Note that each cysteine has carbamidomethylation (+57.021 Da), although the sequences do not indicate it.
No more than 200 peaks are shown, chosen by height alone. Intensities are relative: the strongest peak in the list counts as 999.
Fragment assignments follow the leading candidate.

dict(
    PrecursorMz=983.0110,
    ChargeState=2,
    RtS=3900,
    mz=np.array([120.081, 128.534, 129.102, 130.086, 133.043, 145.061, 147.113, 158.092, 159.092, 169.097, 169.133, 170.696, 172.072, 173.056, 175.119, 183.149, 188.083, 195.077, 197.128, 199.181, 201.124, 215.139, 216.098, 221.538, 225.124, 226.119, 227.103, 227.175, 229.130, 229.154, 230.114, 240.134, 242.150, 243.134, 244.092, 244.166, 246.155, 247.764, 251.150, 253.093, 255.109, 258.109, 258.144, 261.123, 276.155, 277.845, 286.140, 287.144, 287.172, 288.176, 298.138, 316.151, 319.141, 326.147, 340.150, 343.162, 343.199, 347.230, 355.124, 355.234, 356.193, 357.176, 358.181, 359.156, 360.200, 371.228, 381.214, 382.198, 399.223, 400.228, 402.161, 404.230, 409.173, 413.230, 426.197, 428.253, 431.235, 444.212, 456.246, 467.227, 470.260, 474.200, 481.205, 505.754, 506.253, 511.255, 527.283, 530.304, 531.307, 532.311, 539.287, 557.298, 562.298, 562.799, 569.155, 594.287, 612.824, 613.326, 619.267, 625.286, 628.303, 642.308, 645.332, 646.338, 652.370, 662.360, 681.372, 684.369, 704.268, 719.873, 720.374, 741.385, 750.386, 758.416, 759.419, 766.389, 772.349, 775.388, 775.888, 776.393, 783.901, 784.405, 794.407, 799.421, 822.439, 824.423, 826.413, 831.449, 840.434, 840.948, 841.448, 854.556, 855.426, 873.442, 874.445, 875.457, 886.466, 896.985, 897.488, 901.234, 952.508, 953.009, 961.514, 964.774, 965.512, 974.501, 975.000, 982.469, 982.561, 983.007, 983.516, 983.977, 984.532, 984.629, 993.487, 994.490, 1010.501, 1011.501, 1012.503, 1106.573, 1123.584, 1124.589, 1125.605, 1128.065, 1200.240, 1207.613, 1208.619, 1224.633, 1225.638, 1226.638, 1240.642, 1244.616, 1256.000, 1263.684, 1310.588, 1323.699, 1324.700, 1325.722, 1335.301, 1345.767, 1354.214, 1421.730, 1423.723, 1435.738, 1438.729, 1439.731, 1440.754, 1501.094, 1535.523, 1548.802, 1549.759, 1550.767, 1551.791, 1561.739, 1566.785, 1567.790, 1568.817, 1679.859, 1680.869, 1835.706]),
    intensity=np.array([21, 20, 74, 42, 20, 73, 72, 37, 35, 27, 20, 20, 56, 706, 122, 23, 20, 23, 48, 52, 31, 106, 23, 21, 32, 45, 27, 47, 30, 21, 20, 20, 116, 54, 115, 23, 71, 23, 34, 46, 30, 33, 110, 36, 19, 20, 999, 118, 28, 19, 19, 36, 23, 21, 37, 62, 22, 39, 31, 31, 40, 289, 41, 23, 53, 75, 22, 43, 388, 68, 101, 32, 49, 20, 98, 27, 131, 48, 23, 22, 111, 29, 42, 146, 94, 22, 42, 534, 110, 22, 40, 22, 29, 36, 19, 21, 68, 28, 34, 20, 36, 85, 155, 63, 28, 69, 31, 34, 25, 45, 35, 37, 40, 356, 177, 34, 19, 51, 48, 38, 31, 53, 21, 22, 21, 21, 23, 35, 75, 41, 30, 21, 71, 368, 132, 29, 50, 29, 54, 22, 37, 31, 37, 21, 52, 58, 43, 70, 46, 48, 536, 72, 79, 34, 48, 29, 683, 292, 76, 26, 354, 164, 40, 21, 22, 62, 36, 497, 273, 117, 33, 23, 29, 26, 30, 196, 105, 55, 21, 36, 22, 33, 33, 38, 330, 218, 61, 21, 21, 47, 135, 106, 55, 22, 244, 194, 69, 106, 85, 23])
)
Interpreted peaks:
b(2)+ 286.140
b(1)+ 173.056
y(9)+ 1010.501
y(5)+ 530.304
y(11)+ 1224.633
b(3)+ 399.223
y(8)+ 873.442
y(7)+ 758.416
y(10)+ 1123.584
y(13)+ 1438.729
y(9)+ 13C 1011.501
int IQD 357.176
y(11)+ 13C 1225.638
y(14)+ 1566.785
y(13)+ 13C 1439.731
y(12)+ 1323.699
y(14)+ 13C 1567.790
y(7)+ 13C 759.419
y(10)+ 13C 1124.589
y(6)+ 645.332
y(9)++ 505.754
y(14)-NH3+ 1549.759
y(8)+ 13C 874.445
y(4)+ 431.235
y(1)+ 175.119
b(2)+ 13C 287.144
y(11)+ 13C2 1226.638
int IQ 242.150
int QD 244.092
int IIQD 470.260
a(2)+ 258.144
y(5)+ 13C 531.307
y(15)+ 1679.859
int TL 215.139
y(14)-NH3+ 13C 1550.767
y(12)+ 13C 1324.700
y(9)++ 13C 506.253
y(15)+ 13C 1680.869
b(5)+ 642.308
y(9)+ 13C2 1012.503
y(15)++ 840.434
a(3)+ 371.228
a(1)+ 145.061
y(2)+ 246.155
y(8)-H2O+ 855.426
y(12)++ 662.360
y(11)++ 612.824
b(3)+ 13C 400.228
y(6)+ 13C 646.338
int QDV 343.162
parent-NH3++ 974.501
y(16)++ 13C 897.488
y(3)+ 360.200
y(14)++ 13C 784.405
int II-CO 199.181
y(14)-NH3++ 775.388
parent++ 983.007
y(14)-NH3++ 13C 775.888
int TL-H2O 197.128
int QDVT 444.212
int II 227.175
int HD 253.093
y(13)++ 719.873
parent-NH3++ 13C 975.000
int HDLD 481.205
b(4)+ 527.283
int IQD 13C 358.181
int VANA 356.193
y(14)-NH3++ 13C2 776.393
y(1)-NH3+ 158.092
b(6)+ 741.385
y(6)-NH3+ 628.303
int DVT 316.151
y(10)++ 13C 562.799
y(13)++ 13C 720.374
int LH 251.150
y(14)++ 783.901
int VT 201.124
int IIQ 355.234
y(2)-NH3+ 229.130
y(10)++ 562.298
y(16)++ 896.985
y(11)++ 13C 613.326
int QD-CO 216.098
int IQDV 456.246
b(3)-H2O+ 381.214
y(5)+ 13C2 532.311
int TLHD 467.227
b(7)-H2O+ 824.423
b(14)-H2O++ 794.407
b(5)-NH3+ 625.286
int DVT-H2O 298.138
Matches:
1. [Carbamyl]-EIIQDVTLHDLDVANAR	90%
Modifications: carbamylation on the N-terminus
Molecular formula: C83H137N25O30
Precursor mass error: +5.7 ppm
Bond coverage: 16 of 16
Organism: Homo sapiens
Order not shown by the fragments: none

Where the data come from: The sample material stems from Homo sapiens. Recorded for this sample: clinical group: histologically normal; time: adult; material: monocytes; extract: basic reversed-phase peptide fractionation; method: basic reversed-phase fractionation, LTQ Orbitrap Elite; fraction: 06. Digestion: trypsin. Fragmentation = HCD.